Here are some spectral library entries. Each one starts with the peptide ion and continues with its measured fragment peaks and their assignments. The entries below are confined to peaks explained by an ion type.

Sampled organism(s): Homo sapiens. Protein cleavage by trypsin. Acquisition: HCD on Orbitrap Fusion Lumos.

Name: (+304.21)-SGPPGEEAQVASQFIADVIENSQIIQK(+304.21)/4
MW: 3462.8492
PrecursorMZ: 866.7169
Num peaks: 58
120.080 6 F immonium
200.102 18 int(AQ)
216.097 22 int(SQ)
228.134 5 int(QV)
243.133 9 int(IE)
259.091 5 int(EE)
261.159 9 int(FI)
276.134 5 int(QF)
281.679 9 y2-NH3++
284.124 11 int(PGE)
286.139 14 int(ADV)
299.170 6 int(AQV)
300.154 11 int(IAD)
305.213 12 intact tag
311.134 5 int(EAQ-H2O)
329.144 13 int(EAQ)
345.154 5 int(SQF-H2O)
357.175 6 int(IEN)
363.165 10 int(SQF)
381.176 6 int(PPGE)
392.246 15 b1+
399.223 9 int(IADV)
413.165 15 int(PGEE)
434.202 10 int(ASQF)
443.224 5 int(NSQI)
447.222 7 int(FIAD)
449.267 43 b2+
451.319 100 y1+
476.248 5 int(SQFI)
510.218 7 int(PPGEE)
528.308 6 b3-H2O+
546.320 31 b3+
561.367 6 y2-H2O+
562.351 30 y2-NH3+
579.378 89 y2+
612.261 6 int(PGEEAQ)
692.462 97 y3+
700.394 31 b5+
801.442 4 a6+
805.545 42 y4+
829.437 72 b6+
916.573 6 y5-NH3+
930.483 7 a7+
933.604 8 y5+
958.478 50 b7+
1011.505 6 b8-H2O+
1020.636 13 y6+
1029.515 46 b8+
1117.652 5 y7-NH3+
1129.580 5 a9+
1134.676 11 y7+
1157.575 40 b9+
1246.692 7 y8-NH3+
1256.642 30 b10+
1263.720 19 y8+
1327.677 18 b11+
1376.804 9 y9+
1590.900 4 y11+
How sure: 99%

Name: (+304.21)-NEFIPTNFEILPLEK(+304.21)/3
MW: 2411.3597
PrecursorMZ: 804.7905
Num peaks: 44
120.080 10 F immonium
171.112 2 int(PT-CO)
181.097 3 int(PT-H2O)
183.149 13 int(IP-CO)
199.107 2 int(PT)
211.144 7 int(IP)
215.138 1 int(EI-CO)
234.123 2 int(NF-CO)
243.133 2 int(EI)
249.123 1 int(EF-CO)
262.118 3 int(NF)
277.117 4 int(EF)
295.139 8 int(PTN-H2O)
305.214 3 intact tag
313.150 11 int(PTN)
340.186 3 int(PLE)
391.160 5 int(NFE)
395.752 9 y4++
419.257 3 b1+
451.319 16 y1+
460.218 7 int(PTNF)
520.304 1 a2+
548.299 12 b2+
562.350 3 y2-H2O+
580.362 21 y2+
589.260 15 int(PTNFE)
667.372 6 a3+
693.445 11 y3+
695.367 45 b3+
702.345 3 int(PTNFEI)
772.486 1 y4-H2O+
780.455 12 a4+
790.446 2 b4-H2O+
790.497 53 y4+
808.450 100 b4+
903.581 8 y5+
988.540 1 b6-H2O+
1006.549 4 b6+
1016.664 2 y6+
1102.581 1 b7-H2O+
1120.592 5 b7+
1379.678 1 b9-NH3+
1396.700 6 b9+
1509.788 1 b10+
How sure: 99%

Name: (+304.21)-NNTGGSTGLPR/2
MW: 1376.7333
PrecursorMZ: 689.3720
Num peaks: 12
175.118 60 y1+
255.144 100 y2-NH3+
272.171 45 y2+
305.213 43 intact tag
385.255 27 y3+
533.298 25 b2+
680.858 28 p-NH3++
744.396 33 y8+
959.488 35 y10+
993.488 58 b8+
1078.576 40 a9+
1106.573 57 b9+
How sure: 99%

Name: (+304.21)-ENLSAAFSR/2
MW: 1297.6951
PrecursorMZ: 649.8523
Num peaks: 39
120.080 39 F immonium
157.108 5 y1-H2O+
158.092 22 y1-NH3+
175.119 74 y1+
230.113 8 int(SAA)
245.124 38 y2-NH3+
262.150 18 y2+
297.156 6 int(NLS-H2O)
305.214 17 intact tag
315.166 5 int(NLS)
386.202 5 int(NLSA)
392.192 24 y3-NH3+
406.262 9 a1+
409.218 16 y3+
434.256 34 b1+
463.229 10 y4-NH3+
480.255 20 y4+
520.303 6 a2+
534.265 7 y5-NH3+
548.299 41 b2+
551.292 21 y5+
621.297 6 y6-NH3+
633.388 18 a3+
638.324 32 y6+
640.848 27 p-H2O++
641.340 10 p-NH3++
661.383 36 b3+
720.420 5 a4+
730.404 29 b4-H2O+
748.414 38 b4+
751.407 28 y7+
791.456 6 a5+
801.440 14 b5-H2O+
819.451 54 b5+
848.424 25 y8-NH3+
862.491 5 a6+
865.450 100 y8+
890.489 82 b6+
1037.557 18 b7+
How sure: 99%